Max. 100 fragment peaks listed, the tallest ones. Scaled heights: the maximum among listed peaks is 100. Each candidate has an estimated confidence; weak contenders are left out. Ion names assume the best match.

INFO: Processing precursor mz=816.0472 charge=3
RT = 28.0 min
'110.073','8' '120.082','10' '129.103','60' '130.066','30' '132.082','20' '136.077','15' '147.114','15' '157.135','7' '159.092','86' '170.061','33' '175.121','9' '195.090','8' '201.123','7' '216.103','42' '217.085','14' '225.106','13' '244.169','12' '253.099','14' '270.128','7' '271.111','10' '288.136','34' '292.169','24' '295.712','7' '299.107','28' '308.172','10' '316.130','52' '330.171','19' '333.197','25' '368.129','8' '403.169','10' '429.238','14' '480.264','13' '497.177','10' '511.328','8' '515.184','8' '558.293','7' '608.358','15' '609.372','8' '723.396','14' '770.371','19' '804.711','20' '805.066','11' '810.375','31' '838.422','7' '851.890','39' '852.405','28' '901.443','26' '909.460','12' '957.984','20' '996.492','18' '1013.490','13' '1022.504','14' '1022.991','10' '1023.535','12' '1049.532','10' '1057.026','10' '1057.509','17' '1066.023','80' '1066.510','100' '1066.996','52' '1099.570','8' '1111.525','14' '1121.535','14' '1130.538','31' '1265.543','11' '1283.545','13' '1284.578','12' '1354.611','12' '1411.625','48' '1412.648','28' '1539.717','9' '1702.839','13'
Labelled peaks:
* 120.082 = F immonium
* 129.103 = y1-H2O
* 136.077 = Y immonium
* 147.114 = y1
* 159.092 = W immonium
* 217.085 = internal ES
* 288.136 = a2
* 292.169 = internal YK
* 316.130 = b2
* 330.171 = internal SEL
* 333.197 = y2
* 403.169 = b3
* 429.238 = internal SELV
* 480.264 = y3
* 608.358 = y4
* 723.396 = y5
* 770.371 = y14²⁺
* 810.375 = precursor-NH3³⁺
* 838.422 = y6
* 851.890 = y15²⁺
* 901.443 = y16²⁺
* 909.460 = y7
* 957.984 = y17²⁺
* 996.492 = y8
* 1013.490 = y18-H2O²⁺
* 1022.504 = y18²⁺
* 1057.026 = y19-H2O²⁺
* 1057.509 = y19-NH3²⁺
* 1066.023 = y19²⁺
* 1111.525 = y9
* 1121.535 = y20-H2O²⁺
* 1130.538 = y20²⁺
* 1265.543 = y11-H2O
* 1283.545 = y11
* 1354.611 = y12
* 1411.625 = y13
* 1539.717 = y14
Peptide candidates: {"WESELVYKGAGDDSADDKFWK": "99%"}
Mods: none
Elemental formula: C111H156N26O37
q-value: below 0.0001
Source protein: sulfate adenylyltransferase (sat, A0A4P6HMC6)
Position in protein: 130-150
Residues the ladder does not order: G11-D12

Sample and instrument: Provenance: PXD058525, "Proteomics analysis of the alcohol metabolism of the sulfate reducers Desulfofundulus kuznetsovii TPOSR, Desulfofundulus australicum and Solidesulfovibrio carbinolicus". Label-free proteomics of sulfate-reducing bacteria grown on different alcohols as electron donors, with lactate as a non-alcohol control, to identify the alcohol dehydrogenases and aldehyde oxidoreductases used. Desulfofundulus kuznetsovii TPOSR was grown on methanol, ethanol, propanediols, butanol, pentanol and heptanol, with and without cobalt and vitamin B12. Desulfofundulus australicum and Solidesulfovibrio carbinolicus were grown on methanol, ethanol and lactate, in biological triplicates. Conditions of this sample: material: cells; genotype: wild type; treatment: electron donor: ethanol; dose: 20 mM; medium: sulfate basal medium with cobalt and vitamin B12; time: mid-exponential phase. Enzymatic digestion was performed using trypsin. The fragmentation method was HCD, and the measurements were made on Orbitrap Exploris 480.